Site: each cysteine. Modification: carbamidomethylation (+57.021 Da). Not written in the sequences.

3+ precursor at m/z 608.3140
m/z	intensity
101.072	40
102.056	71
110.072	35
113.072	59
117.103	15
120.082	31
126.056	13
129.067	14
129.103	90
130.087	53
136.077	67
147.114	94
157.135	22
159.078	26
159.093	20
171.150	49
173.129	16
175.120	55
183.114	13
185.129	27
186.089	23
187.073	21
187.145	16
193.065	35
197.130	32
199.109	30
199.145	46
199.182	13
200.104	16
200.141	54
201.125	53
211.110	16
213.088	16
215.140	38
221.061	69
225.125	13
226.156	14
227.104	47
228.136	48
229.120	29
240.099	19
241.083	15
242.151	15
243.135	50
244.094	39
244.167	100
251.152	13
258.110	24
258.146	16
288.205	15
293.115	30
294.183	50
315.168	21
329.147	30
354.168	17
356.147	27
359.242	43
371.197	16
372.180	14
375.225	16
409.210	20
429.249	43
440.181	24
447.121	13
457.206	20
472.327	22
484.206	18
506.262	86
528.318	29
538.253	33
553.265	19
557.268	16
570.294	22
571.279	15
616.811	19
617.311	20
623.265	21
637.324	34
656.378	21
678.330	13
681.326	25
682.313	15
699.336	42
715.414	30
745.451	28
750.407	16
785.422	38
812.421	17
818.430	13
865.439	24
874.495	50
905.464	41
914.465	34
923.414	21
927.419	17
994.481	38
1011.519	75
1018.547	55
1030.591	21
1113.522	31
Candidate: QEAQLELPEQ(+0.98)QVGQPK
Chance of being right: 98%
Alternative assignments: none
Mods: deamidation on Q10; Calculated mass: 1821.9109 Da; Precursor error: +5.1 ppm; Explained intensity: 36%; Taxon: Homo sapiens; Neutral mass: 1821.920 Da; Residues whose order the peaks leave open: Q1-E2, G13-Q14
Peak labels: 101.07 a1, 102.06 immonium E, 129.10 y1-H2O, 130.09 y1-NH3, 147.11 y1, 226.16 y2-H2O, 240.10 b2-H2O, 241.08 b2-NH3, 244.17 y2, 258.11 b2, 329.15 b3, 356.15 int. PEQ(+0.98), 371.20 int. QLE, 429.25 y4, 440.18 b4-NH3, 457.21 b4, 484.21 int. PEQ(+0.98)Q, 506.26 y9(2+), 528.32 y5, 553.27 b5-NH3, 570.29 b5, 656.38 y6, 681.33 b6-H2O, 682.31 b6-NH3, 699.34 b6, 785.42 y7, 812.42 b7, 914.47 y8, 1011.52 y9

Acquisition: organism=Homo sapiens. The sample: material: saliva; clinical group: healthy; fraction: 1. Peptides were produced with trypsin as the protease. Acquired with HCD fragmentation.